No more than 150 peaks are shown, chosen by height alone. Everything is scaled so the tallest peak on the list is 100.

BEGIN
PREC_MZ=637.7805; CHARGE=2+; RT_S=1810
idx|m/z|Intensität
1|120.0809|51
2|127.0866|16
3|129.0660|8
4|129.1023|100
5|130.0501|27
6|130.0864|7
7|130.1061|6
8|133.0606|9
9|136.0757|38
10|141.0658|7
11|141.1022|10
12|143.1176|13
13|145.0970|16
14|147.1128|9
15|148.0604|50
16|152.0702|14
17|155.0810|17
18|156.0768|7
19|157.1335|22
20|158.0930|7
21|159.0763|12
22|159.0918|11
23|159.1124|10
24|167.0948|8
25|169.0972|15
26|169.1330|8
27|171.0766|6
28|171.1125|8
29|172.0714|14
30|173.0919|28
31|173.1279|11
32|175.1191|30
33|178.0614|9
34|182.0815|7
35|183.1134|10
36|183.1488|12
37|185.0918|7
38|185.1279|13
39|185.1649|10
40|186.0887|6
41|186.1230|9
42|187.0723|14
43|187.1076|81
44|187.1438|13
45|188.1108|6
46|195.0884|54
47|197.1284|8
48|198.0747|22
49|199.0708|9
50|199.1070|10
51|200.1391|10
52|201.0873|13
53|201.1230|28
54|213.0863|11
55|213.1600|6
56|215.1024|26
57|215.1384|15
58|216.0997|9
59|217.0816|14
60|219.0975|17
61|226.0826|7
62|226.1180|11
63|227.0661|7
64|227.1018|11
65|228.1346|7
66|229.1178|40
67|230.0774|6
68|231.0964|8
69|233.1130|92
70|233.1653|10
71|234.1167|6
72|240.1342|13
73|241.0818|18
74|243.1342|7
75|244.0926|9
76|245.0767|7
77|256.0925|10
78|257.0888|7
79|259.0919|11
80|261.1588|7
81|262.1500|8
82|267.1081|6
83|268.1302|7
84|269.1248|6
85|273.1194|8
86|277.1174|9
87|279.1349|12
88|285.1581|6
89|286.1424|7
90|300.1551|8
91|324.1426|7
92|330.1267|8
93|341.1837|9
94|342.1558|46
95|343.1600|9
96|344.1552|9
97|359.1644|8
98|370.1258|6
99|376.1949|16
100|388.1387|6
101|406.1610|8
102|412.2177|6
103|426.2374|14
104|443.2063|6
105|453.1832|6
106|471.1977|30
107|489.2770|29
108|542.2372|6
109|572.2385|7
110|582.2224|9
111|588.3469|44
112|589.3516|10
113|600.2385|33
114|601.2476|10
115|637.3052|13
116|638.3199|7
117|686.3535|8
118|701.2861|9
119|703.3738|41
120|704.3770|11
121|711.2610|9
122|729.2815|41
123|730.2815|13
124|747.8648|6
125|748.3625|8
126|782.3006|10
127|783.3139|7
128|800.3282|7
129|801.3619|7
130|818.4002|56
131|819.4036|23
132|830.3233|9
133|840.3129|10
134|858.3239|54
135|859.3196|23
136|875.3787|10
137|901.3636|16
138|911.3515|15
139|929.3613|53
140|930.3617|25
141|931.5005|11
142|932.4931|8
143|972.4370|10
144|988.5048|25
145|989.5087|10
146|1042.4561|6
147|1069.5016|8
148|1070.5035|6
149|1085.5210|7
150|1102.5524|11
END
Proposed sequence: GHFEEEEAIDV
Reliability: 99%
Modifications: none
Monoisotopic mass: 1273.5463 Da
Bonds covered: 8 of 10
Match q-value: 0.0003
Precursor neutral mass: 1273.546 Da
Residues whose order the peaks leave open: G1-H2, D10-V11
Peak annotations:
ion	m/z
y2	233.1130
b2	195.0884
b3	342.1558
b4	471.1977
b5	600.2385
b6	729.2815
b7	858.3239
b8	929.3613
y2-H2O	215.1024
b3-H2O	324.1426
b4-H2O	453.1832
b7-H2O	840.3129
b8-H2O	911.3515
a2	167.0948
a4	443.2063
a6	701.2861
a8	901.3636
int AID	300.1551
int EEA	330.1267
int FEE	406.1610
immonium F	120.0809
y2+i	234.1167
b3+i	343.1600
b5+i	601.2476
b6+i	730.2815
b7+i	859.3196
b8+i	930.3617

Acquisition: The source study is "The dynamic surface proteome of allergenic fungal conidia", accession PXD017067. Experimental condition: organism: Alternaria alternata; material: resting conidia. Proteins were subjected to digestion with trypsin. Data were collected on Q Exactive.